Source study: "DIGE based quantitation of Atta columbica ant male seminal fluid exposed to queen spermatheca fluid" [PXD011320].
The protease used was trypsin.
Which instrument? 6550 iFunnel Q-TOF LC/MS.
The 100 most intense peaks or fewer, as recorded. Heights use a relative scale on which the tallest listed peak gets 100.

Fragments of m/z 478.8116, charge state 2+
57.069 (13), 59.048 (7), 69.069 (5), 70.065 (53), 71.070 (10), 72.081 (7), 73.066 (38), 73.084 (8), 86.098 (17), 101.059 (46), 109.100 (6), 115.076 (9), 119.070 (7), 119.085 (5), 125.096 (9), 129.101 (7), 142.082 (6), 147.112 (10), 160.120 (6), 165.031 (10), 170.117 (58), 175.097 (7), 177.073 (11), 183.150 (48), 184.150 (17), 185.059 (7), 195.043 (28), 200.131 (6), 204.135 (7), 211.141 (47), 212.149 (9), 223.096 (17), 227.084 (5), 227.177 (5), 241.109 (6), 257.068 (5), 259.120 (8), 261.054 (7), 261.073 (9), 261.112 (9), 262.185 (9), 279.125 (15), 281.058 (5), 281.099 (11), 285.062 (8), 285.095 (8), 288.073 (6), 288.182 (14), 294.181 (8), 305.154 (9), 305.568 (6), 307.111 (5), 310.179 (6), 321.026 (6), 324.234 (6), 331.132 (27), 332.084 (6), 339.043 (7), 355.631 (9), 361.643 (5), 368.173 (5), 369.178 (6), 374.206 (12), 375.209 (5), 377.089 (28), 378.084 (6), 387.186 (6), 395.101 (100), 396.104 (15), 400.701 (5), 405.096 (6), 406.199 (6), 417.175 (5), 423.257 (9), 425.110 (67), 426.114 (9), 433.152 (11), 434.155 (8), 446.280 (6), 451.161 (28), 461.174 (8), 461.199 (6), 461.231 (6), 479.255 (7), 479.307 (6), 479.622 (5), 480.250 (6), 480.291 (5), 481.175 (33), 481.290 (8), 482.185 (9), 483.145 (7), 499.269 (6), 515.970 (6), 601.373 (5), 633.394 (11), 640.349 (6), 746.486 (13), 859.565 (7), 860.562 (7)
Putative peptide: PILPIYLK - about even, 45%
Precursor neutral mass: 955.609 Da
Annotation:
P immonium: 70.065
a2+: 183.150
b2+: 211.141
L/I immonium: 86.098
y6+: 746.486
y5+: 633.394
P immonium isotope: 71.070
y1+: 147.112
y3+: 423.257
y1-H2O+: 129.101
y7+: 859.565
y7+ isotope: 860.562
b3+: 324.234